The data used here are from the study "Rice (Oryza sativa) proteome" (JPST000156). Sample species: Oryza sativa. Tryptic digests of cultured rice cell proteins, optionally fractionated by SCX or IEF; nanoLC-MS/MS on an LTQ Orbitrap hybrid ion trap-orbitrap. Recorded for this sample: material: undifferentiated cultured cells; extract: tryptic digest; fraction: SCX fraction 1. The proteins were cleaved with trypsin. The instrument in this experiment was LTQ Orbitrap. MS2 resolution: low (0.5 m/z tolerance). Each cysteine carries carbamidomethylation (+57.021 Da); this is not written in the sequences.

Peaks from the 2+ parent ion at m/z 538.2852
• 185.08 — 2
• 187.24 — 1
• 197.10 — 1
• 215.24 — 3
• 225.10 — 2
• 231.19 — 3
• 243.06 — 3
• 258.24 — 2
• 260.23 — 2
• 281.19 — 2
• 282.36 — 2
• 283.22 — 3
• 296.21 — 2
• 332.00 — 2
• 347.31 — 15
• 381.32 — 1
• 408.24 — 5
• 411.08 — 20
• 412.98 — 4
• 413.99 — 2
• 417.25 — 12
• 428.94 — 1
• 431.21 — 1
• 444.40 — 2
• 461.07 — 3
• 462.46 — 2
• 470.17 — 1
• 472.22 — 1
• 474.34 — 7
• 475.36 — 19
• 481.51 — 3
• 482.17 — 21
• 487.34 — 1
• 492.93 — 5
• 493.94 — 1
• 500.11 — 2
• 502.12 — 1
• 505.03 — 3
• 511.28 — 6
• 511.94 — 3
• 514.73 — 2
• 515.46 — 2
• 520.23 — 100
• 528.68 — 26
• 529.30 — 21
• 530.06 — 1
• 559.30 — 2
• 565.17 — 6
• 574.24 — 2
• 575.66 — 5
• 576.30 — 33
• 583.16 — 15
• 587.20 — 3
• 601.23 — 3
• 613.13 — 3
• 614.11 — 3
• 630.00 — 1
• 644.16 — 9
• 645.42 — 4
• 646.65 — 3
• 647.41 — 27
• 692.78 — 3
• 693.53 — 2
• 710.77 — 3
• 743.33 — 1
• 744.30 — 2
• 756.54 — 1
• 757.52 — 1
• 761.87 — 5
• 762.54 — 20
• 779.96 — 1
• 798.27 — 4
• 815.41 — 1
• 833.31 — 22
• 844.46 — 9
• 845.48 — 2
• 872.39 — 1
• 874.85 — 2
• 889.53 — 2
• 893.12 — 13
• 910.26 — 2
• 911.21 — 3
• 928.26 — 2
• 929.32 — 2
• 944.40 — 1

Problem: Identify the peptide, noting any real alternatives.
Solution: {"ELADATQSLK": 0.99}

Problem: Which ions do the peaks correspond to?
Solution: {"576.30": "y5", "647.41": "y6", "833.31": "y8", "529.30": "precursor-18(2+)", "482.17": "b5-18", "762.54": "y7", "411.08": "b4-18", "475.36": "y4", "583.16": "b6-18", "347.31": "y3", "417.25": "y8(2+)", "798.27": "b8-18", "215.24": "a2", "601.23": "b6", "559.30": "y5-17", "296.21": "b3-18", "260.23": "y2"}